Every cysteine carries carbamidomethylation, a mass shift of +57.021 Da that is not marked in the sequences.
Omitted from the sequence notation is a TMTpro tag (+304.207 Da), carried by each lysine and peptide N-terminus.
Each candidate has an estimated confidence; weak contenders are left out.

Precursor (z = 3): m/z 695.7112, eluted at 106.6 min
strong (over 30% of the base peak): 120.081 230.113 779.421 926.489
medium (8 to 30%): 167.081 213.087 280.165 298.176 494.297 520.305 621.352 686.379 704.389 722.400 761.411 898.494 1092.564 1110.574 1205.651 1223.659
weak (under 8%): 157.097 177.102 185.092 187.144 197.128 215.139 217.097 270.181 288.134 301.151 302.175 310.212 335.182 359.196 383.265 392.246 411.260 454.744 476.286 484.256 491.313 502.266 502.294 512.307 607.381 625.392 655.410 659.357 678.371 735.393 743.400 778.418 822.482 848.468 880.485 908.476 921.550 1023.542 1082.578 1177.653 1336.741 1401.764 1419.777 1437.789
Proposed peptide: SQTTGFPSLITIFSAPN [very high, 99%]
Modified residues: only the fixed ones; Chemical formula: C89[13C]7H150N20[15N]2O29; Precursor error: +0.1 ppm; Matched intensity: 84%; Bonds covered: 13 of 16; Precursor neutral mass: 2084.112 Da; Termini: one end was not made by the enzyme; Order not shown by the fragments: I12-S14, P16-N17
Assignments: 120.08: imm(F); 157.10: int. PS-CO; 167.08: int. PS-H2O; 185.09: int. PS; 187.14: int. IT-CO; 197.13: int. IT-H2O; 213.09: y2-NH3; 215.14: int. IT; 230.11: y2; 280.17: int. PSL-H2O; 298.18: int. PSL; 301.15: y3; 392.25: b1; 411.26: int. PSLI; 502.29: b2-H2O; 512.31: int. PSLIT; 520.31: b2; 621.35: b3; 625.39: int. PSLITI; 704.39: b4-H2O; 722.40: b4; 761.41: b5-H2O; 779.42: b5; 898.49: a6; 908.48: b6-H2O; 926.49: b6; 1023.54: b7; 1082.58: a8; 1092.56: b8-H2O; 1110.57: b8; 1205.65: b9-H2O; 1223.66: b9; 1336.74: b10; 1419.78: b11-H2O; 1437.79: b11

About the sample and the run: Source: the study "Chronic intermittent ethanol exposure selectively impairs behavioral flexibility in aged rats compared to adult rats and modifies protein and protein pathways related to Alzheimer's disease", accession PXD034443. The sample was taken from Rattus norvegicus. Recorded for this sample: material: hippocampus; time: young adult (8 weeks old at start); tmt mix: ethanol gavage and water gavage rats; fraction: 19. The proteins were cleaved with trypsin. The spectra were recorded on Q Exactive HF.